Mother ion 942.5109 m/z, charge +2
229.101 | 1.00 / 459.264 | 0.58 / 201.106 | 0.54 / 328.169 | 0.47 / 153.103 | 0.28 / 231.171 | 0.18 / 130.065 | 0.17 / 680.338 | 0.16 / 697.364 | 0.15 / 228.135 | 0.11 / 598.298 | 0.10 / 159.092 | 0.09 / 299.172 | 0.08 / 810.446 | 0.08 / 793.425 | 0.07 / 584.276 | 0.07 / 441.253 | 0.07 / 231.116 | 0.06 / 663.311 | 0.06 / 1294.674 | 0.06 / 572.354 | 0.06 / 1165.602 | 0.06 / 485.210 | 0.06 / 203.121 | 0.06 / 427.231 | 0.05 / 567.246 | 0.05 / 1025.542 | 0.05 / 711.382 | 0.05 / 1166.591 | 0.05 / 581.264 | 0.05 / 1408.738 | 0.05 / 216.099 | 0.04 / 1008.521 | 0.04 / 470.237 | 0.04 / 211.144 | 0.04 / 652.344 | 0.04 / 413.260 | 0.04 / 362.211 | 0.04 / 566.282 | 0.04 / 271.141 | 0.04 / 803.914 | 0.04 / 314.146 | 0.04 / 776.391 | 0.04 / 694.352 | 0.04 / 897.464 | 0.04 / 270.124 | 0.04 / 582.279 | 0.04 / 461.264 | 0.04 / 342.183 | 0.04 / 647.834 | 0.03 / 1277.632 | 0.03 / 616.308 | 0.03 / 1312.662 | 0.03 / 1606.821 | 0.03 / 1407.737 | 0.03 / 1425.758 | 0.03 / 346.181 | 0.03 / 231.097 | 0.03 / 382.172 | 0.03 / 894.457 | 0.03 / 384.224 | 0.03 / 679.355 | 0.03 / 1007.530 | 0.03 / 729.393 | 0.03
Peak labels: {"y2": 231.171, "y3": 362.211, "y4": 459.264, "y5": 572.354, "b2": 228.135, "b3": 299.172, "b4": 427.231, "b6": 598.298, "b7": 697.364, "b8": 810.446, "b10": 1025.542, "b12": 1312.662, "b13": 1425.758, "y4-H2O": 441.253, "b6-NH3": 581.264, "b7-H2O": 679.355, "b7-NH3": 680.338, "b8-NH3": 793.425, "b10-H2O": 1007.530, "b10-NH3": 1008.521, "b12-H2O": 1294.674, "b13-H2O": 1407.737, "b13-NH3": 1408.738, "internal GNV": 271.141, "internal NAQ": 314.146, "internal PMV": 328.169, "internal LPM": 342.183, "internal GNVL": 384.224, "immonium W": 159.092}
Proposed peptide: INAQGNVLSQWTLPMVL (high)
PTMs: none
Elemental formula: C85H138N22O24S
Calculated monoisotopic mass: 1882.9975 Da
Precursor mass error: +5.2 ppm
Bonds covered: 11 of 16
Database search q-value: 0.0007
Measured neutral mass: 1883.007 Da
Specificity: one end was not made by the enzyme
Residues the ladder does not order: I1-N2, G5-N6, S9-Q10, W11-T12, V16-L17

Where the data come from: Peptides were produced with trypsin as the protease. For these spectra the fragmentation method was HCD.